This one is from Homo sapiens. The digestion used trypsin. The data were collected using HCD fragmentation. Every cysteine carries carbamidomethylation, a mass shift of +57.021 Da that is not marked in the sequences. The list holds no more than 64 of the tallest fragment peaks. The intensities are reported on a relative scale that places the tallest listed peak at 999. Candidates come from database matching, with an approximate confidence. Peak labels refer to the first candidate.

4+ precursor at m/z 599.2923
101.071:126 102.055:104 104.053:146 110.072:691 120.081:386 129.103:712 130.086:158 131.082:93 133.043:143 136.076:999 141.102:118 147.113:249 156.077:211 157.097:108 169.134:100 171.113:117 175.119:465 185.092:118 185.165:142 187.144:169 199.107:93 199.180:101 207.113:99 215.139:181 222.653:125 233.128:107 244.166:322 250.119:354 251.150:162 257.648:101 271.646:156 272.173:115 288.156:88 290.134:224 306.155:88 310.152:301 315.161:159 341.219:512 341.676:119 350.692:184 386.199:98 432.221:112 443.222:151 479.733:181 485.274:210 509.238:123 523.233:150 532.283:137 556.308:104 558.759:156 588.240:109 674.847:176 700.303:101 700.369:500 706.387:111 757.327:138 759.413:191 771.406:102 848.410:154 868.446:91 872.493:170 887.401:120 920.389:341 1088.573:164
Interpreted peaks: 175.12 is y1 +R, 532.28 is y4 +NKD, 759.41 is y6 +NL, 872.49 is y7 +I, 1088.57 is y9 +SE, 674.85 is y11^2+ +PY, 251.15 is b2 +HL, 271.65 is b5^2+ +GPH, 315.16 is b6^2+ +S, 386.20 is b8^2+ +AA, 443.22 is b9^2+ +N, 523.23 is b10^2+ +C, 306.16 is b6-H2O^2+, 341.68 is b7-H2O^2+, 341.22 is int INL, 102.06 is immonium E, 110.07 is immonium H, 133.04 is immonium C(cam), 136.08 is immonium Y
Likeliest peptide: HLGPHSAANCPYSEINLNKDR with an M+1 precursor
Match probability: 90%
Chemical formula: C101H157N33O33S
Calculated mass: 2392.1342 Da
Share of listed intensity explained: 38%
Bonds covered: 11 of 20
From protein: Lethal(3)malignant brain tumor-like protein 3 (L3MBTL3, Q96JM7)
Protein's organism: Homo sapiens
Order not shown by the fragments: H1-L2, G3-H5, P11-Y12, S13-E14, N16-L17, N18-D20